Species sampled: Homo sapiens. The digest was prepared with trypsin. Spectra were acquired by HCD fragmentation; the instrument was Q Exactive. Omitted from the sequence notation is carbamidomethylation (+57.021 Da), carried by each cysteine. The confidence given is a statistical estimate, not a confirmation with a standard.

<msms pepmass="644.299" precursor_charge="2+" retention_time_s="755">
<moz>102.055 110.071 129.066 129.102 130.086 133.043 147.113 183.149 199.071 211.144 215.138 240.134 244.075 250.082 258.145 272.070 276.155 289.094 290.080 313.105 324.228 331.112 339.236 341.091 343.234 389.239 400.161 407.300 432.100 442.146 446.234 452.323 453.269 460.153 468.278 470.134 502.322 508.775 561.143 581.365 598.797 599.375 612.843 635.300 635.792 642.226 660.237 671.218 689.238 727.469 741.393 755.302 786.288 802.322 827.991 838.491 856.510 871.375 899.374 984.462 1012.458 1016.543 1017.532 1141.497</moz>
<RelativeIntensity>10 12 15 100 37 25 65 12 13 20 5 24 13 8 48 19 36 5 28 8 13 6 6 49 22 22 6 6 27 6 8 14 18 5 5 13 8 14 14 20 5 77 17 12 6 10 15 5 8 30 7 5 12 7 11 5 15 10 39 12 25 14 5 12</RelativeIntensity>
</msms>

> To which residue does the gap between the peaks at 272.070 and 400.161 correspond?
The gap is 128.091, which matches lysine (K), residue mass 128.095.

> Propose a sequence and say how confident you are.
[Gln->pyro-Glu]-QCKEEPKEEK
Posterior probability: 95%

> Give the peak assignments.
102.055: imm E
129.102: y1-H2O
130.086: y1-NH3
133.043: imm C(cam)
147.113: y1
244.075: a2
258.145: y2-H2O
272.070: b2
276.155: y2
400.161: b3
508.775: y8++
635.300: prec-H2O++
635.792: prec-NH3++
755.302: b6
1012.458: b8
1016.543: y8
1141.497: b9

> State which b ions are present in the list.
b2, b3, b6, b8 and b9.

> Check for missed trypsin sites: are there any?
The peptide has 2, after K3 and K7.

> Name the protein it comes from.
Symplekin (SYMPK, Q92797), residues 471 to 480.

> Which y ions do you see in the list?
y1, y2 and y8.